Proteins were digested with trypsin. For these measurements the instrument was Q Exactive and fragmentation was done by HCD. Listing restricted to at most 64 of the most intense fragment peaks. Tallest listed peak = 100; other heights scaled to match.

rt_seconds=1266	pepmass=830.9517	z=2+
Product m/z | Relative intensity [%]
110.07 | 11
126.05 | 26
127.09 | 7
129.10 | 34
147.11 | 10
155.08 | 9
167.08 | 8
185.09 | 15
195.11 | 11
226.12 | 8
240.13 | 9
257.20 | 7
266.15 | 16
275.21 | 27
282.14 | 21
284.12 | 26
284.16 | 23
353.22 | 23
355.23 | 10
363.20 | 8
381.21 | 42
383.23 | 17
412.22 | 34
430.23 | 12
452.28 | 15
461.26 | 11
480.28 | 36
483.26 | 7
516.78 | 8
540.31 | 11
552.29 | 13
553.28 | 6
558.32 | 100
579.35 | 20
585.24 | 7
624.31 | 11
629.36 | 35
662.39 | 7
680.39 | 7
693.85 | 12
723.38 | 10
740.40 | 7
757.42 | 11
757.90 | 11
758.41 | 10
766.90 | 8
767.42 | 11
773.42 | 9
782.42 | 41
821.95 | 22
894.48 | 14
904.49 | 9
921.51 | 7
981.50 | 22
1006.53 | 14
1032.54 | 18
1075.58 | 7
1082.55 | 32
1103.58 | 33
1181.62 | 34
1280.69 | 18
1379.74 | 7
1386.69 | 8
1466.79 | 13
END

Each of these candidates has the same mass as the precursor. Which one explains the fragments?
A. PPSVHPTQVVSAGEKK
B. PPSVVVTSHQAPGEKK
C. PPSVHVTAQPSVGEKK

B
Ion matches (b and y): 13 for A, 29 for B and 13 for C.

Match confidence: 99%
Ions assigned:
147.11 → y(1)
275.21 → y(2)
461.26 → y(4)
558.32 → y(5)
629.36 → y(6)
757.42 → y(7)
894.48 → y(8)
981.50 → y(9)
1082.55 → y(10)
1181.62 → y(11)
1280.69 → y(12)
1379.74 → y(13)
1466.79 → y(14)
782.42 → y(15)++
195.11 → b(2)
282.14 → b(3)
381.21 → b(4)
480.28 → b(5)
579.35 → b(6)
680.39 → b(7)
767.42 → b(8)
904.49 → b(9)
1032.54 → b(10)
516.78 → b(10)++
1103.58 → b(11)
552.29 → b(11)++
1386.69 → b(14)
693.85 → b(14)++
757.90 → b(15)++
129.10 → y(1)-H2O
257.20 → y(2)-H2O
540.31 → y(5)-H2O
740.40 → y(7)-NH3
773.42 → y(15)-H2O++
363.20 → b(4)-H2O
662.39 → b(7)-H2O
353.22 → a(4)
452.28 → a(5)
1075.58 → a(11)
821.95 → p-H2O++
127.09 → int. PG-CO
155.08 → int. PG
167.08 → int. PS-H2O
185.09 → int. PS
226.12 → int. APG
266.15 → int. PSV-H2O
284.12 → int. PGE
284.16 → int. PSV
383.23 → int. PSVV
412.22 → int. PGEK
110.07 → H immonium